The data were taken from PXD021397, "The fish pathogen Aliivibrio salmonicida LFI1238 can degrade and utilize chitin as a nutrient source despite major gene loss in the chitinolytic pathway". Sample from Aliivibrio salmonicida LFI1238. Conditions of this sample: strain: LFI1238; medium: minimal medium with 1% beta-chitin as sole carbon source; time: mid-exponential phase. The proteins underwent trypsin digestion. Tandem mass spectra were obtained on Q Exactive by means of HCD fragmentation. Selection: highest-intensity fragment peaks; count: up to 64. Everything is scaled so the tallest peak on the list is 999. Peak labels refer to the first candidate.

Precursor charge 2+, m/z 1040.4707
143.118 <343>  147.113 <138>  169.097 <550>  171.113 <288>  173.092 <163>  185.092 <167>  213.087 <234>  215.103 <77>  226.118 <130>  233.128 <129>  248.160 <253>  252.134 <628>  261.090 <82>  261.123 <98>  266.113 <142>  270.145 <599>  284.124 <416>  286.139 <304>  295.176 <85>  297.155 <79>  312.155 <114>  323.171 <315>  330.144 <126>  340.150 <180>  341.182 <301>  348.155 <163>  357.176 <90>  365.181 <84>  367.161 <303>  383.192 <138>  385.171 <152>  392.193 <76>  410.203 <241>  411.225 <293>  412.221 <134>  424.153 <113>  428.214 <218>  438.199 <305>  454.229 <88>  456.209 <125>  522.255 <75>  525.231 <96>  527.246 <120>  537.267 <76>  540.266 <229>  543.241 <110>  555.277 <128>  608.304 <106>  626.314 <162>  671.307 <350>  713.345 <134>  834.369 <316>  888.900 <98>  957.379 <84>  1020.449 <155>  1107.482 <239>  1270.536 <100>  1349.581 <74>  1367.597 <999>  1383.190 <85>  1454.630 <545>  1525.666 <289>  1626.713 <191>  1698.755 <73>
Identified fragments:
147.113 y1+
248.160 y2+
411.225 y3+
540.266 y4+
671.307 y5+
834.369 y6+
1020.449 y7+
1107.482 y8+
1270.536 y9+
1367.597 y10+
1454.630 y11+
1525.666 y12+
1626.713 y13+
171.113 b2+
286.139 b3+
383.192 b4+
454.229 b5+
555.277 b6+
626.314 b7+
713.345 b8+
522.255 y4-H2O+
1349.581 y10-H2O+
888.900 y15-H2O++
365.181 b4-H2O+
537.267 b6-H2O+
608.304 b7-H2O+
143.118 a2+
169.097 int. PA
173.092 int. AT
185.092 int. SP
213.087 int. DP
215.103 int. VD
233.128 int. PY-CO
252.134 int. PAT-H2O
261.090 int. ME
261.123 int. PY
270.145 int. PAT
284.124 int. DPA
312.155 int. VDP
330.144 int. SPY-H2O
341.182 int. PATA
348.155 int. SPY
357.176 int. TASP
385.171 int. DPAT
424.153 int. YME
428.214 int. PATAS
Hits: {"AVDPATASPYSWYMEYTK": "99%"}
Mods: none
Elemental formula: C96H134N20O30S
Calculated mass: 2078.9295 Da
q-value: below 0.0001
Taxon: Aliivibrio salmonicida
Neutral mass: 2078.927 Da
Order not fixed by the main ion series: A1-V2